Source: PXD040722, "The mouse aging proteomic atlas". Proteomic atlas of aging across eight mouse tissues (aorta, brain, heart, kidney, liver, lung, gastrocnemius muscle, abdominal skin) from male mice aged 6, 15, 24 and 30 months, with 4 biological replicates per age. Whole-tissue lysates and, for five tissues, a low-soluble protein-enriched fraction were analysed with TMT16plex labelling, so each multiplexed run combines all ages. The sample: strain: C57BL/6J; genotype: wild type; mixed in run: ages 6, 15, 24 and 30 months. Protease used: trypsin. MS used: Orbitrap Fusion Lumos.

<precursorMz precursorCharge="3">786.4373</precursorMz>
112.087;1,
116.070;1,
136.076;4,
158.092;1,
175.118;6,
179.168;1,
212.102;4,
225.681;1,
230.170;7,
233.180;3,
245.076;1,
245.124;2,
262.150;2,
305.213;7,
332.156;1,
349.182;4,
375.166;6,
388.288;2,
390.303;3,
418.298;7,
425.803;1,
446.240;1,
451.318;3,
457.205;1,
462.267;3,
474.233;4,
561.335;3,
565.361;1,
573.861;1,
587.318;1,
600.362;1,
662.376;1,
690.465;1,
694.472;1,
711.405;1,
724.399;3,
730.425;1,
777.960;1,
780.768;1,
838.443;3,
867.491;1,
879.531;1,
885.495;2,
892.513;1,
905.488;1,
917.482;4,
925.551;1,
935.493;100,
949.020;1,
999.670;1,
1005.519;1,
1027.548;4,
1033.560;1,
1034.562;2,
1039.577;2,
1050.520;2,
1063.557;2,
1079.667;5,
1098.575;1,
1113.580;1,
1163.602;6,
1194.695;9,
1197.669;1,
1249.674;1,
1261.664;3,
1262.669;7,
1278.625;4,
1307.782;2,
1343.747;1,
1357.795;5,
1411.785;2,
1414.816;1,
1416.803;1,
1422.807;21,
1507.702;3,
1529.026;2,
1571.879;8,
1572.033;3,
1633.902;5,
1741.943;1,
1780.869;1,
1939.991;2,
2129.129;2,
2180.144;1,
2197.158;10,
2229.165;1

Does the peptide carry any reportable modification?
Reportable modification: yes; a TMTpro tag on the N-terminus and a TMTpro tag on K2.

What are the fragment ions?
175.118 = y1 +R; 262.150 = y2 +S; 349.182 = y3 +S; 462.267 = y4 +L; 561.335 = y5 +V; 724.399 = y6 +Y; 838.443 = y7 +N; 935.493 = y8 +P; 1050.520 = y9 +D; 1163.602 = y10 +L; 1278.625 = y11 +D; 1507.702 = y14 +GGD; 1939.991 = y15 +K[+304.2071]; 418.298 = b1 +[+304.2071]-L; 425.803 = b2^2 +K[+304.2071]; 1079.667 = b5 +GGD; 1194.695 = b6 +D; 1307.782 = b7 +L; 1422.807 = b8 +D; 1633.902 = b10 +PN; 158.092 = y1-NH3; 245.124 = y2-NH3; 332.156 = y3-NH3; 917.482 = y8-H2O; 1039.577 = b14-H2O^2; 390.303 = a1; 212.102 = int. PN; 375.166 = int. PNY; 474.233 = int. PNYV; 587.318 = int. PNYVL; 662.376 = int. K[+304.2071]GGD; 112.087 = imm. R-NH3; 136.076 = imm. Y; 305.213 = whole tag

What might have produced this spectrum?
#1 [+304.2071]-LK[+304.2071]GGDDLDPNYVLSSR, probability 99%

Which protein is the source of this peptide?
Creatine kinase M-type (Ckm, P07310), residues 115 to 130.

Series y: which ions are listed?
y1, y2, y3, y4, y5, y6, y7, y8, y9, y10, y11, y14 and y15.

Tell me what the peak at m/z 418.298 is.
The signal at m/z 418.298 is annotated b1: the first residue (L), charge 1+.

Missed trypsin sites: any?
It contains 1, located after K2.